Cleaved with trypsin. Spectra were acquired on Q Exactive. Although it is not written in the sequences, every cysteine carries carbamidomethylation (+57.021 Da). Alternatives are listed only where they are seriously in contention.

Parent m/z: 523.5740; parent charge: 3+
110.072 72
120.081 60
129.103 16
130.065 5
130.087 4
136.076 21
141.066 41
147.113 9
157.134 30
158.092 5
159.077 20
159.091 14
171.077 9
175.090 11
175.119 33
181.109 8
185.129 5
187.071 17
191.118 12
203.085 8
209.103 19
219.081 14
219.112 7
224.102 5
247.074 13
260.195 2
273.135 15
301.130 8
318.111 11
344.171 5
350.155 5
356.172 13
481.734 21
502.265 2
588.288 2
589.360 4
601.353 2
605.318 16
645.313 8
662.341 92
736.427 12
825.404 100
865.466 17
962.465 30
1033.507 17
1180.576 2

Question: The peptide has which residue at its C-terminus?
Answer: Arginine (R).

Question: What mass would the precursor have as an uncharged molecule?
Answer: 1567.700 Da, i.e. (m/z − 1.00728) × 3.

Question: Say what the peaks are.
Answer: y(6) = 825.404 | y(5) = 662.341 | imm H = 110.072 | imm F = 120.081 | y(1) = 175.119 | y(7) = 962.465 | imm Y = 136.076 | y(7)++ = 481.734 | a(2) = 159.077 | AH internal = 209.103 | b(2) = 187.071 | y(8) = 1033.507 | y(4) = 605.318 | HY-CO internal = 273.135 | imm W = 159.091 | DM-CO internal = 219.081 | FAH internal = 356.172 | DM internal = 247.074 | AF-CO internal = 191.118 | MA-CO internal = 175.090 | b(3) = 318.111 | AH-CO internal = 181.109 | HY internal = 301.130 | MA internal = 203.085 | y(5)-NH3 = 645.313 | AF internal = 219.112 | y(2)-NH3 = 344.171 | MAF internal = 350.155 | y(1)-NH3 = 158.092 | y(4)-NH3 = 588.288 | y(9) = 1180.576

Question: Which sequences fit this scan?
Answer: ADMAFAHYGPFWR
Est. probability: 99%

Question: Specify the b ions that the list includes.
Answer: b2 and b3.